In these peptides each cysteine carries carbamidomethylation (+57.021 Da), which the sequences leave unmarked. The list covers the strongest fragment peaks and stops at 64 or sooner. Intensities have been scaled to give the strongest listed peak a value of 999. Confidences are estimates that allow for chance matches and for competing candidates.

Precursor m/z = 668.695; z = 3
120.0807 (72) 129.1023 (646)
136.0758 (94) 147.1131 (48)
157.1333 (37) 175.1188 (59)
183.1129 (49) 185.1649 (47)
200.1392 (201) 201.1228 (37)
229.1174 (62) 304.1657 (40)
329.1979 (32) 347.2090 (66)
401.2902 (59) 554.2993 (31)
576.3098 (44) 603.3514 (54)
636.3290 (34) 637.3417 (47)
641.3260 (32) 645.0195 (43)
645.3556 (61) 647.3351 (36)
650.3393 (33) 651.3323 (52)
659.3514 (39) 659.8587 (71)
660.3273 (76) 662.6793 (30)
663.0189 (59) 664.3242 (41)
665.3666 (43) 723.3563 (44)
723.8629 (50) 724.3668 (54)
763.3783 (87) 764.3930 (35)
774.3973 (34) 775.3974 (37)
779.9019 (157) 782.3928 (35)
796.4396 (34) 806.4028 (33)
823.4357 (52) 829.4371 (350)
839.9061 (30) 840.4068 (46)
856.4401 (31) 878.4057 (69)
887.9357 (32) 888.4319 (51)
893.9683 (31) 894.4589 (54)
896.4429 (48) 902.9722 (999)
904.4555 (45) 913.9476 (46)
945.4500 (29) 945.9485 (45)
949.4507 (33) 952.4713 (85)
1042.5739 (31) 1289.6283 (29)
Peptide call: AKFVIRPATAADCSDILR, 99%
Monoisotopic mass: 2003.0622 Da
Matched intensity: 56%
Cleavages seen: 12 of 17
Order not shown by the fragments: P7-A10, S14-D15
Annotation:
175.1188,y_1
401.2902,y_3
603.3514,y_5
763.3783,y_6
878.4057,y_7
949.4507,y_8
1289.6283,y_12
723.3563,y_13++
779.9019,y_14++
829.4371,y_15++
902.9722,y_16++
645.0195,y_17+++
200.1392,b_2
347.2090,b_3
893.9683,y_16-H2O++
894.4589,y_16-NH3++
183.1129,b_2-NH3
329.1979,b_3-H2O
662.6793,precursor-H2O+++
663.0189,precursor-NH3+++
201.1228,internal-DI-CO
229.1174,internal-DI
120.0807,Imm-F
645.3556,y_17+++ isotope
723.8629,y_13++ isotope
724.3668,y_13++ 2nd isotope

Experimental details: The sample: run type: standard. Fragmentation used: HCD. Material: synthetic peptides.